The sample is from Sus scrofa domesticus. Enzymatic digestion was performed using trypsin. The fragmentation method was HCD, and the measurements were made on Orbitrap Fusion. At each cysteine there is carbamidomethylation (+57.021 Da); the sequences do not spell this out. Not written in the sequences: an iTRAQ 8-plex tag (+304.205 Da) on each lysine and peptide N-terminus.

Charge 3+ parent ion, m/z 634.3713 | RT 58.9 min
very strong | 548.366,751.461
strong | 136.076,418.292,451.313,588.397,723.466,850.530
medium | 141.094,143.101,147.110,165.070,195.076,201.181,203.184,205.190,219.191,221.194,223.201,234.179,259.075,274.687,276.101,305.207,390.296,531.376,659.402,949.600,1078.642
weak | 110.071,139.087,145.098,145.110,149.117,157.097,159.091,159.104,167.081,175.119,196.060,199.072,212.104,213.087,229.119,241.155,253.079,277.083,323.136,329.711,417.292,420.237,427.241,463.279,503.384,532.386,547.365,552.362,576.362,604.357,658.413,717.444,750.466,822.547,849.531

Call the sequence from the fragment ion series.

The 3+ precursor at m/z 634.3713 corresponds to a neutral mass of 1900.092 Da.

b series | from N-terminus | start H+ (1.007):
b1 418.292: +417.285 = L/I with the terminal +304.21
b2 531.376: +113.084 = L/I
b3 588.397: +57.021 = G
b4 751.461: +163.064 = Y
b5 850.530: +99.069 = V
b6 949.600: +99.070 = V
b7 1078.642: +129.042 = E
Last b ion to MH+ minus water: 804.45 = a gap of unknown composition

These singly charged ions give only part of the sequence: LLGYVVE{804.45}. Each L may be isoleucine.

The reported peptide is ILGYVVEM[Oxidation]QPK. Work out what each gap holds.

- M[Oxidation]QPK[iTRAQ8plex]: calculated 804.447, observed 804.45
Whole peptide: calculated 1900.095 Da, measured 1900.092.

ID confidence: high
Fragment assignments:
136.076,imm Y
229.119,internal-VE
259.075,internal-EM[Oxidation]-H2O
274.687,y(2)^2+
276.101,internal-M[Oxidation]Q
277.083,internal-EM[Oxidation]
390.296,a(1)
418.292,b(1)
451.313,y(1)
503.384,a(2)
531.376,b(2)
548.366,y(2)
588.397,b(3)
658.413,y(3)-H2O
659.402,y(3)-NH3
723.466,a(4)
751.461,b(4)
850.530,b(5)
949.600,b(6)
1078.642,b(7)